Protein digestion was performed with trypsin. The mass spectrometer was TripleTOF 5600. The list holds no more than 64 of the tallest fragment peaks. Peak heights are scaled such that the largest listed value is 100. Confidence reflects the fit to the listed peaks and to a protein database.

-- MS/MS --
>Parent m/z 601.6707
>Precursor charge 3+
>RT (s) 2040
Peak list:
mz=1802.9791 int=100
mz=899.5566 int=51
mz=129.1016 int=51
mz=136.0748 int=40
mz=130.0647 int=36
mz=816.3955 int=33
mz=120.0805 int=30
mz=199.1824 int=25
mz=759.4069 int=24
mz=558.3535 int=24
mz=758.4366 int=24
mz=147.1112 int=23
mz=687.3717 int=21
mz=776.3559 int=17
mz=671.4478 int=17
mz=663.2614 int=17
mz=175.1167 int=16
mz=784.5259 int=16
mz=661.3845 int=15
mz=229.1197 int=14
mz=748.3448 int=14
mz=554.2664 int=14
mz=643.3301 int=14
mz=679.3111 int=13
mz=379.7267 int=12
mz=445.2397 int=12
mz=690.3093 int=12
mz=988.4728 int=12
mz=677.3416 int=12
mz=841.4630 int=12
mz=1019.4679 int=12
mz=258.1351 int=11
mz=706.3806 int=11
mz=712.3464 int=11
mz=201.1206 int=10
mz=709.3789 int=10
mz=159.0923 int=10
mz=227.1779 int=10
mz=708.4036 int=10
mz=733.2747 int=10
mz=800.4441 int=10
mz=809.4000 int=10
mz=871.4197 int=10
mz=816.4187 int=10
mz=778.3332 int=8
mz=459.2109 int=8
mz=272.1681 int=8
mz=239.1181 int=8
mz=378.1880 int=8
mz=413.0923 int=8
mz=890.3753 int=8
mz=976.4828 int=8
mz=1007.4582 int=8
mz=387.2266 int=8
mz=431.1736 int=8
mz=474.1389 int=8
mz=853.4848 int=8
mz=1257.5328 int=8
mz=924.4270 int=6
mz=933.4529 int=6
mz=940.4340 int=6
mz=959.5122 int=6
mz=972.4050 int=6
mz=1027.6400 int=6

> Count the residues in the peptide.
Number of residues: 15.

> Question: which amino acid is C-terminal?
K, lysine.

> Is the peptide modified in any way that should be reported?
Affirmative: oxidation on M1.

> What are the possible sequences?
M(ox)EKEEIKDLIINAIK
Estimated confidence: 0.99

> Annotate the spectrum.
y(1)-H2O+ (129.1016) | y(1)+ (147.1112) | y(5)+ (558.3535) | b(5)+ (663.2614) | y(6)+ (671.4478) | b(6)-CH4SO+ (712.3464) | b(6)+ (776.3559) | y(7)+ (784.5259) | y(8)+ (899.5566) | b(8)+ (1019.4679) | y(9)+ (1027.6400) | prec+ (1802.9791)

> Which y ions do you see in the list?
y1, y5, y6, y7, y8 and y9.

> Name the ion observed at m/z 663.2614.
m/z 663.2614 is b(5)+: the first 5 residues (MEKEE), charge 1+.